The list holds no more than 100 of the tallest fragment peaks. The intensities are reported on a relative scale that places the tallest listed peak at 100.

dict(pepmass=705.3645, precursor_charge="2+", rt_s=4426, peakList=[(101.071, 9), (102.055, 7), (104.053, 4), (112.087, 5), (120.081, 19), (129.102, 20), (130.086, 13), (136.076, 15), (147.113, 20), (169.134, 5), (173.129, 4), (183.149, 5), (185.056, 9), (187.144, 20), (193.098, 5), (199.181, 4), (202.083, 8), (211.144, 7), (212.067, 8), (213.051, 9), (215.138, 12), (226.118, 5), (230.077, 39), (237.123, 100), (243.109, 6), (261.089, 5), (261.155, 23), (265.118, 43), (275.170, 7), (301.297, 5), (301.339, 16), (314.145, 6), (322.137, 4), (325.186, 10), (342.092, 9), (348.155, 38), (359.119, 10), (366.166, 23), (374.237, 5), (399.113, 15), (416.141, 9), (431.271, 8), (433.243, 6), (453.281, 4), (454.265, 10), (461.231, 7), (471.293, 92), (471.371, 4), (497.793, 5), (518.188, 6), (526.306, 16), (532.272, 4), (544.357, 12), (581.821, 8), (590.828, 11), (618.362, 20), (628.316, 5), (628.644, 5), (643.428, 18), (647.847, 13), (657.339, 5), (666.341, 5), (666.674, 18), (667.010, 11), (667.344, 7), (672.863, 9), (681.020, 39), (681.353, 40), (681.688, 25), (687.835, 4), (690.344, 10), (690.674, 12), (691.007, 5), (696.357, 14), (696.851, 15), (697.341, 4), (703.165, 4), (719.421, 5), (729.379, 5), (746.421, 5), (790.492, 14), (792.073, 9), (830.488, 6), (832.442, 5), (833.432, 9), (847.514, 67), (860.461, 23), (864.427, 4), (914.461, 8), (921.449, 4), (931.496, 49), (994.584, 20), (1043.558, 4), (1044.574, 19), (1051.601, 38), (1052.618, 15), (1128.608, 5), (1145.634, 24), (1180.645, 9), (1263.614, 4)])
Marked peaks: 147.113 y1 +K, 275.170 y3 +GA, 431.271 y4 +R, 544.357 y5 +L, 643.428 y6 +V, 790.492 y7 +F, 847.514 y8 +G, 994.584 y9 +F, 497.793 y9 2+, 1051.601 y10 +G, 526.306 y10 2+, 1180.645 y11 +E, 590.828 y11 2+, 647.847 y12 2+ +N, 230.077 b2 +DN, 359.119 b3 +E, 416.141 b4 +G, 1263.614 b12, 129.102 y1-H2O, 130.086 y1-NH3, 830.488 y8-NH3, 581.821 y11-H2O 2+, 212.067 b2-H2O, 213.051 b2-NH3, 342.092 b3-NH3, 399.113 b4-NH3, 202.083 a2, 696.357 p-H2O 2+, 696.851 p-NH3 2+, 102.055 imm E, 112.087 imm R-NH3, 120.081 imm F
Candidates, best first: {"DNEGFGFVLRGAK": "99%"}
PTMs: none | Chemical formula: C63H96N18O19 | Calculated monoisotopic mass: 1408.7099 Da | Precursor mass error: +3.2 ppm | Intensity explained: 34% | Backbone bonds with an ion: 11 of 12 | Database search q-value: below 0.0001 | Source protein: SH3 and multiple ankyrin repeat domains protein 2 (Shank2, Q80Z38) | Residues: 254-266 | Organism: Mus musculus | Precursor neutral mass: 1408.714 Da

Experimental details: The sample under study is from Mus musculus. Recorded for this sample: strain: C57BL/10J; extract: SDS lysate, MED FASP LysC and trypsin digest. Digestion: trypsin. The measurements used Q Exactive HF as the mass spectrometer and HCD for fragmentation.